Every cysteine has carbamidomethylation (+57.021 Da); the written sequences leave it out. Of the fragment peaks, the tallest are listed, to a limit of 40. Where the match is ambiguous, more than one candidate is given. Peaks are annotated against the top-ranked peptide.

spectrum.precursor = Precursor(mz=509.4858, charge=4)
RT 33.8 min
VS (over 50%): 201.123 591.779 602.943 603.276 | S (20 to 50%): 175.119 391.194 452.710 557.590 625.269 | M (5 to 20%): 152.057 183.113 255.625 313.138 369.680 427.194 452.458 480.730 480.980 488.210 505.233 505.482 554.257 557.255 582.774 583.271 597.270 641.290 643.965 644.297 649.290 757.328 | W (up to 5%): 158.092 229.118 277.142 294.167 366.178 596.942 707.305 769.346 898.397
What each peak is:
y1: 175.119
y3: 391.194
y4: 554.257
y5: 641.290
y6: 769.346
y7: 898.397
y9²⁺: 591.779
y10²⁺: 649.290
y12²⁺: 757.328
y13³⁺: 557.255
y14³⁺: 602.943
y14⁴⁺: 452.458
y15⁴⁺: 480.730
b2: 229.118
b3: 366.178
b6²⁺: 369.680
b7²⁺: 427.194
y1-NH3: 158.092
y9-H2O²⁺: 582.774
y9-NH3²⁺: 583.271
a2: 201.123
parent-NH3⁴⁺: 505.233
HR internal: 294.167
RTDD internal: 488.210
y14⁴⁺ isotope: 452.710
y15⁴⁺ isotope: 480.980
parent-NH3⁴⁺ isotope: 505.482
y13³⁺ isotope: 557.590
y14³⁺ isotope: 603.276
Best hit: DLHRTDDQREQSYSER
How sure: high
Theoretical neutral mass: 2033.9151 Da | Error: -0.5 ppm | Bond coverage: 12 of 15 | Measured neutral mass: 2033.914 Da | Order not fixed by the main ion series: T5-D6, Q8-R9, S14-E15

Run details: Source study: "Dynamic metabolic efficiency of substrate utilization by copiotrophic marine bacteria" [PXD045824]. Species in the dataset: Alteromonas macleodii and Ruegeria pomeroyi DSS-3. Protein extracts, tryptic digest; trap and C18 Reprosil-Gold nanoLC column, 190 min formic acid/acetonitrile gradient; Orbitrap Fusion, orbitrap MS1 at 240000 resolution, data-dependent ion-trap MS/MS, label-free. Recorded for this sample: strain: DSS-3; material: cells; medium: glucose + acetate. Proteins were proteolysed with trypsin. Mass spectrometer: Orbitrap Fusion.